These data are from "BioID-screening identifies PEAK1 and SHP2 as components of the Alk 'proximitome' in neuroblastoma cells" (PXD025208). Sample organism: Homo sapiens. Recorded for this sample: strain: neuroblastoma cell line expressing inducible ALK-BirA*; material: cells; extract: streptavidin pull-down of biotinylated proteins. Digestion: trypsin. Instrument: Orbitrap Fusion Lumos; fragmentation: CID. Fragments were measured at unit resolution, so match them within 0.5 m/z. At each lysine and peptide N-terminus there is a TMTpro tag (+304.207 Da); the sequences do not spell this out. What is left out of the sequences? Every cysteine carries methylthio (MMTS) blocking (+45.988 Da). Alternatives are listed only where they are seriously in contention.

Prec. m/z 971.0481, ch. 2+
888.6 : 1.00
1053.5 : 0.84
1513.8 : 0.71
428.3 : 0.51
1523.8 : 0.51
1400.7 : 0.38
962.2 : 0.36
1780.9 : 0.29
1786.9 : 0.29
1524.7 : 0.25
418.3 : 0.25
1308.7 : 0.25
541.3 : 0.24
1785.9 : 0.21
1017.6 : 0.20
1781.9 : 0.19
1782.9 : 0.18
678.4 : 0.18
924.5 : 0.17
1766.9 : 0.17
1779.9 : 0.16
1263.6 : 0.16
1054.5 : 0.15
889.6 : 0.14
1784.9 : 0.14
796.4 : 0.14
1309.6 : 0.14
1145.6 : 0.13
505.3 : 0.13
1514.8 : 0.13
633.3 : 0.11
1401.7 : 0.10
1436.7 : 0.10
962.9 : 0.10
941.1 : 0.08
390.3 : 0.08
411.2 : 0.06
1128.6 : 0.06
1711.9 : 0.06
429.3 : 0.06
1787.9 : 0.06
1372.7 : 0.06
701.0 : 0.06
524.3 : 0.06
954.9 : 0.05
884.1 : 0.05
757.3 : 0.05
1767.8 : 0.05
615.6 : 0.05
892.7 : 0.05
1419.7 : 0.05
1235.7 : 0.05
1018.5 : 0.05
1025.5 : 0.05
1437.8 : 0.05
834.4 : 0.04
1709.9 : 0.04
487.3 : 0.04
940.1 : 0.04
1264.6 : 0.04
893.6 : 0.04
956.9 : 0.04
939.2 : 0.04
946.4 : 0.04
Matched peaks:
390.3: a1
411.2: y4-NH3
418.3: b1
428.3: y4
429.3: y4 iso1
487.3: b2-H2O
505.3: b2
524.3: y5-NH3
541.3: y5
633.3: b3
678.4: y6
701.0: b9 2+
796.4: b4
834.4: b12 2+
884.1: b13 2+
888.6: y8
889.6: y8 iso1
924.5: b5
962.2: p-H2O 2+
1017.6: y9
1018.5: y9 iso1
1025.5: a6
1053.5: b6
1054.5: b6 iso1
1128.6: y10-NH3
1145.6: y10
1235.7: a8
1263.6: b8
1264.6: b8 iso1
1308.7: y11
1309.6: y11 iso1
1372.7: a9
1400.7: b9
1401.7: b9 iso1
1419.7: y12-NH3
1436.7: y12
1437.8: y12 iso1
1513.8: b10
1514.8: b10 iso1
1523.8: y13
1524.7: y13 iso1
1766.9: b13
1767.8: b13 iso1
What it could be: {"LSQYQEPLHLPGVR": "secure, 99%"}
Modifications: only the fixed ones | Theoretical neutral mass: 1940.0804 Da | Precursor error: +0.6 ppm | Source protein: Propionyl-CoA carboxylase alpha chain, mitochondrial (PCCA, P05165) | Residues whose order the peaks leave open: P7-L8, P11-G12